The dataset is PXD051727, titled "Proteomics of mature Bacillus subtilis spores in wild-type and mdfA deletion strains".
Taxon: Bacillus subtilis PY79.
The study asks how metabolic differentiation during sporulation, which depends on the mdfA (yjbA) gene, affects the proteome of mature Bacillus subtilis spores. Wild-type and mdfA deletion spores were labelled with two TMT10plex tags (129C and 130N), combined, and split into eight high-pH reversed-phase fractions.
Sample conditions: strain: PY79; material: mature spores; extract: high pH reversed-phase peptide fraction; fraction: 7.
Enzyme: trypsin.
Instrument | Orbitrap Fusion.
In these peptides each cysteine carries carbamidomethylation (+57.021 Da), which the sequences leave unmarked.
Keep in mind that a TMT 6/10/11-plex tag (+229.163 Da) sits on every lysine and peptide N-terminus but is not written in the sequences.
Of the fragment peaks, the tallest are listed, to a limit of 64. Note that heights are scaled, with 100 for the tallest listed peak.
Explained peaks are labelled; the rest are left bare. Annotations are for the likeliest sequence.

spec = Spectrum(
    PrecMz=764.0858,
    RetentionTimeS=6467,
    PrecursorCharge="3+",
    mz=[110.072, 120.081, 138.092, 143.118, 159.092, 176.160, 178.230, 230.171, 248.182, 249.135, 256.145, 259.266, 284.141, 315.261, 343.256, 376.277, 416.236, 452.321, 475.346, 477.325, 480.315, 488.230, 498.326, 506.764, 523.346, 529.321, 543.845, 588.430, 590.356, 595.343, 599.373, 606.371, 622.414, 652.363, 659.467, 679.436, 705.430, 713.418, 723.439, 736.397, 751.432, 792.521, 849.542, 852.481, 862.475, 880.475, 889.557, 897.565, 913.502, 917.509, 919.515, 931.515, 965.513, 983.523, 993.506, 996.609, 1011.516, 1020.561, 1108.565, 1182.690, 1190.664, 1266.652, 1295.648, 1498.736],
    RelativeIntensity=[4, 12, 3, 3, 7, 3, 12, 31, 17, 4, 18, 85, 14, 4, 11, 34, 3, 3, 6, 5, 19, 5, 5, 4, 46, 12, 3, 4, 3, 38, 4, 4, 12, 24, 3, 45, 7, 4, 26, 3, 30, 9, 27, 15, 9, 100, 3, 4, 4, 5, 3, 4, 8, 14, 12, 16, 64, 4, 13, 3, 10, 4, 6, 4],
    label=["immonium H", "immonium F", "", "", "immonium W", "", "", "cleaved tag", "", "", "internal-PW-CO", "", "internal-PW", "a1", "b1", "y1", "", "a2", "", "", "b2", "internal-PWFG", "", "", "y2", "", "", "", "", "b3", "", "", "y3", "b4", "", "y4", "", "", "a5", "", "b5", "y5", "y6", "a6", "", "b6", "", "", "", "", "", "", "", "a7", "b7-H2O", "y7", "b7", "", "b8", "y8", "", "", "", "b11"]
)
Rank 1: LHN(deam)GVEMPWFGLGVFK
Confidence in the match: confident, 99%
PTMs: deamidation on N3 | Theoretical neutral mass: 2289.2386 Da | Mass error: -1.3 ppm | Intensity explained: 72% | Protein match: Glyoxal reductase (yvgN, O32210) | Residues: 11-26 | Organism: Bacillus subtilis | Residues the ladder does not order: none